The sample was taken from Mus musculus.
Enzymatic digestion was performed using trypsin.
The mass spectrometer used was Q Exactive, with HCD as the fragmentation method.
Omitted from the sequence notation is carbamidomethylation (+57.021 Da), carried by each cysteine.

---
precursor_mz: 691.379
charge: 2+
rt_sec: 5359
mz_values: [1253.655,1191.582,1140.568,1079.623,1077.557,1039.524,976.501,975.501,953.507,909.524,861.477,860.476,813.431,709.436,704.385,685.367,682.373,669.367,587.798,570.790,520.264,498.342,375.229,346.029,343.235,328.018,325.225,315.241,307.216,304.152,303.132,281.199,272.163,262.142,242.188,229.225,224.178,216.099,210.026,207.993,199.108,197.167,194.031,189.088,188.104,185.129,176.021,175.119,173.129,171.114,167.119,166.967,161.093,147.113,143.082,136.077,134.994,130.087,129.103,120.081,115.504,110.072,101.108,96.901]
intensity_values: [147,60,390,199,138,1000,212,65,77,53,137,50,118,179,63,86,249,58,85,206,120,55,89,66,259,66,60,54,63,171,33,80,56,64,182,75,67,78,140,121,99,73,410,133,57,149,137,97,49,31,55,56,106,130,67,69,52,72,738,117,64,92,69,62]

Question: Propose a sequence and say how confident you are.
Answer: KLTPEQFYVTR [0.99]

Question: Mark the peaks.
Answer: a1 at 101.108; imm(F) at 120.081; imm(Y) at 136.077; y1 at 175.119; b2-H2O at 224.178; b2 at 242.188; a3 at 315.241; b3-H2O at 325.225; b3 at 343.235; y8²⁺ at 520.264; y9²⁺ at 570.790; p-H2O²⁺ at 682.373; y5 at 685.367; y6 at 813.431; y8 at 1039.524; y9 at 1140.568; y10 at 1253.655

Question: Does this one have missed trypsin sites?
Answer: Yes: after K1 (1 in all).

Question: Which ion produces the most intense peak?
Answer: Ion: y8. m/z: 1039.524. Corresponds to the last 8 residues (PEQFYVTR), charge 1+.